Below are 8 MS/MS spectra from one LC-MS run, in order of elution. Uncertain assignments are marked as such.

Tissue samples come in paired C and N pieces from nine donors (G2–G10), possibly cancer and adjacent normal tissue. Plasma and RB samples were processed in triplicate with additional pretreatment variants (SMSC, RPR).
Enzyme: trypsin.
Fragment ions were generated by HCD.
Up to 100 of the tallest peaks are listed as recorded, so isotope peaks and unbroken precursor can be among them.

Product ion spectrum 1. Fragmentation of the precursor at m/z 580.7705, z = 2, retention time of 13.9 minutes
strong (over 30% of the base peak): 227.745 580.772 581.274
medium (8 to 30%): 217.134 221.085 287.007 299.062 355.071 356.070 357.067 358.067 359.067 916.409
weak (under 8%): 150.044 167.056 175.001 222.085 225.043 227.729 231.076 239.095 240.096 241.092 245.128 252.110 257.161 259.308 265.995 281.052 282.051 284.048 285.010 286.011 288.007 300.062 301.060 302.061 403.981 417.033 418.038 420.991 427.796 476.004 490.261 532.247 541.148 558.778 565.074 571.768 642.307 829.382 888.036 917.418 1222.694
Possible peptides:
1) FPSHEVDSSR (low, 60%)
2) something unlisted (low, 40%)
Annotated peaks: a2 217.134 | b2 245.128 | precursor-H2O(2+) 571.768 | precursor(2+) 580.772 | precursor(2+) M+1 581.274 | y7 829.382 | y8 916.409 | y8 M+1 917.418

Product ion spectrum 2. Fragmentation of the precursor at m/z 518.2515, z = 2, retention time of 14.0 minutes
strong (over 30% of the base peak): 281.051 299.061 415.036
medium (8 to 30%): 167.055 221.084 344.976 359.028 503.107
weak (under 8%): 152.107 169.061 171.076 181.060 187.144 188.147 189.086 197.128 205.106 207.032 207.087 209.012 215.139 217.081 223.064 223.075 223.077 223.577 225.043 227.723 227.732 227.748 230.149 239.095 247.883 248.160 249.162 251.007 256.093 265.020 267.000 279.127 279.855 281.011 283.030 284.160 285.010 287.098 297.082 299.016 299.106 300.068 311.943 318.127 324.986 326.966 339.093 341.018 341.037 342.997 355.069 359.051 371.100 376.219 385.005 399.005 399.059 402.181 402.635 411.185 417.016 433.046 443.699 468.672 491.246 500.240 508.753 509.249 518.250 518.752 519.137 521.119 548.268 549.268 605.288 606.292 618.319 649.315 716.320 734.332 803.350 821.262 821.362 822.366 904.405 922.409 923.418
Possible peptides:
1) ITSEGGDGATK (high, 90%)
Calculated monoisotopic mass: 1034.4880 Da
Error: +0.4 ppm
Annotated peaks: a2 187.144 | a2 M+1 188.147 | b2-H2O 197.128 | b2 215.139 | y2-H2O 230.149 | y2 248.160 | y2 M+1 249.162 | b3-H2O 284.160 | y4 376.219 | y9-H2O(2+) 402.181 | y9(2+) 411.185 | y5 491.246 | precursor-H2O(2+) 509.249 | precursor(2+) 518.250 | precursor(2+) M+1 518.752 | y6 548.268 | y6 M+1 549.268 | y7 605.288 | y7 M+1 606.292 | y8-H2O 716.320 | y8 734.332 | y9-H2O 803.350 | y9 821.362 | y9 M+1 822.366 | y10-H2O 904.405 | y10 922.409 | y10 M+1 923.418

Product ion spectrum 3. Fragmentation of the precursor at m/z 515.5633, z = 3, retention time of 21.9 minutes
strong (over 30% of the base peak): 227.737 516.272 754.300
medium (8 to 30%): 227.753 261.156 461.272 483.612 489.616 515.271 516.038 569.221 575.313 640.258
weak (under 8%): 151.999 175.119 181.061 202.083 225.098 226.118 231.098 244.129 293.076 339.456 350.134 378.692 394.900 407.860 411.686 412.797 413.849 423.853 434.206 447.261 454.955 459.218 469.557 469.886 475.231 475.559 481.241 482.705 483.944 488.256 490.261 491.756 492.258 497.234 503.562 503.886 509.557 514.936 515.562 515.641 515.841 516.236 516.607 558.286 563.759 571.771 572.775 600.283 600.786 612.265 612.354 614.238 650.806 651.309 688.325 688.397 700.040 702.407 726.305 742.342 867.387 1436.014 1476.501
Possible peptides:
1) EDTGC[Carbamidomethyl]NLQHISDR (high, 90%)
Calculated monoisotopic mass: 1543.6685 Da
Error: -0.3 ppm
Annotated peaks: y1 175.119 | y11(3+) 434.206 | y4 490.261 | y8(2+) 491.756 | y8(2+) M+1 492.258 | precursor-H2O(3+) 509.557 | precursor(3+) 515.562 | y9(2+) 571.771 | y10(2+) 600.283 | y10(2+) M+1 600.786 | y11(2+) 650.806 | y11(2+) M+1 651.309

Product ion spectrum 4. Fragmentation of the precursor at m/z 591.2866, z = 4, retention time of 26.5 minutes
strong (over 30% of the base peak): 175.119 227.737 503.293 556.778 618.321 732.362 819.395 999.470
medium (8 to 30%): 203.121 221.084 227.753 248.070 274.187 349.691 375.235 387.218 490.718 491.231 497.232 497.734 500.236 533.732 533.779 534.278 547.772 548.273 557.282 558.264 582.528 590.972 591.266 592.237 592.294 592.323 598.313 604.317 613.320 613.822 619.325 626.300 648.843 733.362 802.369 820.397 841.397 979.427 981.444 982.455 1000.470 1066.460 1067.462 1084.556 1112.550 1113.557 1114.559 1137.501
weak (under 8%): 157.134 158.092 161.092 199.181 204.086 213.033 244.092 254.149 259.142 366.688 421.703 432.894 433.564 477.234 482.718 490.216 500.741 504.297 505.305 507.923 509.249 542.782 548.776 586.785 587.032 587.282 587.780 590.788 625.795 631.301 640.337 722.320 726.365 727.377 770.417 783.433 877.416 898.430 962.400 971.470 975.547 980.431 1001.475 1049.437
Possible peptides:
1) MVRPNQDGTLIASC[Carbamidomethyl]SNDQTVR (very high, 99%)
Calculated monoisotopic mass: 2361.1165 Da
Error: +0.3 ppm
Annotated peaks: y1-NH3 158.092 | y1 175.119 | a2 203.121 | internal-QD 244.092 | internal-SC[Carbamidomethyl] 248.070 | y2 274.187 | y6(2+) 366.688 | y3 375.235 | b3 387.218 | y8(2+) 490.216 | b9-H2O(2+) 491.231 | b9(2+) 500.236 | b9(2+) M+1 500.741 | y4 503.293 | y4 M+1 504.297 | y9(2+) 533.732 | b10-H2O(2+) 547.772 | b10-H2O(2+) M+1 548.273 | b10-H2O(2+) M+2 548.776 | b10(2+) 556.778 | b10(2+) M+1 557.282 | precursor-H2O(4+) 586.785 | precursor-NH3(4+) 587.032 | precursor-NH3(4+) M+1 587.282 | b5 598.313 | b11-H2O(2+) 604.317 | b11(2+) 613.320 | b11(2+) M+1 613.822 | y5 618.321 | y5 M+1 619.325 | y11(2+) 625.795 | y11(2+) M+1 626.300 | b12(2+) 648.843 | b6 726.365 | y6 732.362 | y6 M+1 733.362 | y7-NH3 802.369 | y7 819.395 | y7 M+1 820.397 | b7 841.397 | y8-NH3 962.400 | a9 971.470 | y8 979.427 | y8 M+1 980.431 | b9 999.470 | b9 M+1 1000.470 | b9 M+2 1001.475 | y9-NH3 1049.437 | y9 1066.460 | y9 M+1 1067.462 | a10 1084.556 | b10 1112.550 | b10 M+1 1113.557 | b10 M+2 1114.559 | y10 1137.501

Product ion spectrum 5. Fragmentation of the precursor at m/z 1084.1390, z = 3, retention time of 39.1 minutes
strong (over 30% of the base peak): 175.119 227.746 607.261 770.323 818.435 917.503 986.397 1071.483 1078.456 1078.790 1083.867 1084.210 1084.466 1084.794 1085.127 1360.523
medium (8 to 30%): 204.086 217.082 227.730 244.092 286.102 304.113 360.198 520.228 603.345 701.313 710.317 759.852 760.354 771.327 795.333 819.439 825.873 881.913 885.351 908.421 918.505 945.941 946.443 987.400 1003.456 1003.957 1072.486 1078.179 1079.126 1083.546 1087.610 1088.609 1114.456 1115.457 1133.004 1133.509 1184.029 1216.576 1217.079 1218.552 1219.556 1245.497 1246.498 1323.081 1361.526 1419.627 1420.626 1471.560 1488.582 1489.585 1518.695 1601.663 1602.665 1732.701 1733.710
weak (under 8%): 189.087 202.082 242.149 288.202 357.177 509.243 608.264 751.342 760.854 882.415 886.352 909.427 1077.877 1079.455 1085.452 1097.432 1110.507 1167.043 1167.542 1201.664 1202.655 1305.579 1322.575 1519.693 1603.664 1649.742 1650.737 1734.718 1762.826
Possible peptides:
1) VSQGHNGDLYFSNVMLQDMQTDYSC[Carbamidomethyl]NAR (very high, 99%)
Calculated monoisotopic mass: 3249.3914 Da
Error: +1.2 ppm
Annotated peaks: y1 175.119 | internal-SN 202.082 | internal-LQ 242.149 | internal-QD 244.092 | internal-LQD 357.177 | y3 360.198 | b5 509.243 | y4 520.228 | y5 607.261 | y5 M+1 608.264 | b13-H2O(2+) 701.313 | b13(2+) 710.317 | b14-NH3(2+) 751.342 | b14(2+) 759.852 | b14(2+) M+1 760.354 | b14(2+) M+2 760.854 | y6 770.323 | y6 M+1 771.327 | b8 795.333 | b16(2+) 881.913 | b16(2+) M+1 882.415 | y7 885.351 | y7 M+1 886.352 | b9 908.421 | b9 M+1 909.427 | b17(2+) 945.941 | b17(2+) M+1 946.443 | y8 986.397 | y8 M+1 987.400 | b18(2+) 1003.456 | b18(2+) M+1 1003.957 | b10 1071.483 | b10 M+1 1072.486 | precursor-NH3(3+) 1078.456 | precursor-NH3(3+) M+1 1078.790 | precursor-NH3(3+) M+2 1079.126 | precursor-NH3(3+) M+3 1079.455 | y9-NH3 1097.432 | y9 1114.456 | y9 M+1 1115.457 | b20(2+) 1133.004 | b20(2+) M+1 1133.509 | b11 1218.552 | b11 M+1 1219.556 | y10 1245.497 | y10 M+1 1246.498 | b12 1305.579 | b23(2+) 1322.575 | b23(2+) M+1 1323.081 | y11 1360.523 | y11 M+1 1361.526 | b13 1419.627 | b13 M+1 1420.626 | y12-NH3 1471.560 | y12 1488.582 | y12 M+1 1489.585 | b14 1518.695 | b14 M+1 1519.693 | y13 1601.663 | y13 M+1 1602.665 | y13 M+2 1603.664 | b15 1649.742 | b15 M+1 1650.737 | y14 1732.701 | y14 M+1 1733.710 | y14 M+2 1734.718 | b16 1762.826
Probably mixed in: SESLQQNLLHGYAFSQDENGIVSQSEVIR [z=3] - b2 217.082 | y2 288.202 | b3 304.113 | y5 603.345 | y7 818.435 | y8 917.503 | y10 1087.610

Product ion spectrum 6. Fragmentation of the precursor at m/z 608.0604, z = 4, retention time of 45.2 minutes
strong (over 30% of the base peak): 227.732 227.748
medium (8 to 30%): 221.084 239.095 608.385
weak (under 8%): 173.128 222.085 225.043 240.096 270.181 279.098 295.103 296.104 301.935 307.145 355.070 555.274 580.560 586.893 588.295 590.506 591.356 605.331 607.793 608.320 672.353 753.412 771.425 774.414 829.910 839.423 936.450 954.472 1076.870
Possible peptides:
1) DSTVAVVVYDITNVNSFQQTTK (low, 60%)
2) something unlisted (low, 40%)
Annotated peaks: b6-H2O 555.274 | y5-NH3 588.295 | y5 605.331 | b7 672.353 | b8-H2O 753.412 | b8 771.425 | y14(2+) 829.910 | y7 839.423 | y8-NH3 936.450

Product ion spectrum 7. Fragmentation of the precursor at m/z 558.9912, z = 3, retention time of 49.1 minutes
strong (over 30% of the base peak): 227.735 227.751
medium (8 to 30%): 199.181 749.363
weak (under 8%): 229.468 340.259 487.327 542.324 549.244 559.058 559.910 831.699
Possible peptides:
1) LIIFILGGVSLNEMR (high, 90%)
Calculated monoisotopic mass: 1673.9538 Da
Error: -1.2 ppm
Annotated peaks: a2 199.181 | b3 340.259 | b4 487.327 | y4 549.244 | y6 749.363

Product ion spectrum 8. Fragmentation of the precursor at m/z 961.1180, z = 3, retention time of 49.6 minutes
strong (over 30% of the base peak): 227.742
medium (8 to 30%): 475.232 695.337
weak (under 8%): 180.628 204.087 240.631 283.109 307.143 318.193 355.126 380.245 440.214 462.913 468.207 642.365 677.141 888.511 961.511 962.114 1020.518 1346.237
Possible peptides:
1) [Gln->pyro-Glu]-QQDLNIMVLASSSTVVMQDESFPAC[Carbamidomethyl]K (low, 60%)
2) something unlisted (low, 40%)
Annotated peaks: y2 307.143 | b3 355.126 | a4 440.214 | b4 468.207 | y4 475.232 | b6 695.337 | b9-H2O 1020.518